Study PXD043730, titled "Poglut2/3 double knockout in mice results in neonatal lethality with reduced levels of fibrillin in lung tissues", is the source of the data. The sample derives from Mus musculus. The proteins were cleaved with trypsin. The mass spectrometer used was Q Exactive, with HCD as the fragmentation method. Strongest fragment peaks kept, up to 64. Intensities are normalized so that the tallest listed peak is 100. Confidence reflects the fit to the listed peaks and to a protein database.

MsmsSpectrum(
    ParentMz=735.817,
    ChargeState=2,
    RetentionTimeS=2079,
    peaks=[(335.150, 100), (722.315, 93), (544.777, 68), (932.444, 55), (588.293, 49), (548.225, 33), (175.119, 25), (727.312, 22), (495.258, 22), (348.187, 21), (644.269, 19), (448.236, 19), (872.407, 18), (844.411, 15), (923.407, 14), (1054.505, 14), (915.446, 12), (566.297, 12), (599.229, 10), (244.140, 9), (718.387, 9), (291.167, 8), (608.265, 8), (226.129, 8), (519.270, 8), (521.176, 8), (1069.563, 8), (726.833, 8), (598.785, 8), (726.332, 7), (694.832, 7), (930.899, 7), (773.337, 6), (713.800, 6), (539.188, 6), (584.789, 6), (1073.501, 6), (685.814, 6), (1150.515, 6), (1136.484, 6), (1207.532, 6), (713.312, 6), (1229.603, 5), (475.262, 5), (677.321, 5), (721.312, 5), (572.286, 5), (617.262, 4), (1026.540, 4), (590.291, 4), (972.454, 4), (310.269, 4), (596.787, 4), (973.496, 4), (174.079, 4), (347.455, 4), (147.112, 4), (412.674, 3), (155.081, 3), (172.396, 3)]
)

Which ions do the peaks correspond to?
175.12 → y1
335.15 → y2
448.24 → y3
548.23 → b5
599.23 → y4
773.34 → b7
844.41 → a8
872.41 → b8
923.41 → y7
1136.48 → b10

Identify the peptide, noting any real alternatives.
* GSC[Carbamidomethyl]SRPQVC[Trioxidation]IC[Carbamidomethyl]R - very likely, 90%

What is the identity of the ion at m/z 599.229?
Peak at m/z 599.229, assigned y4: the last 4 residues (CICR), charge 1+.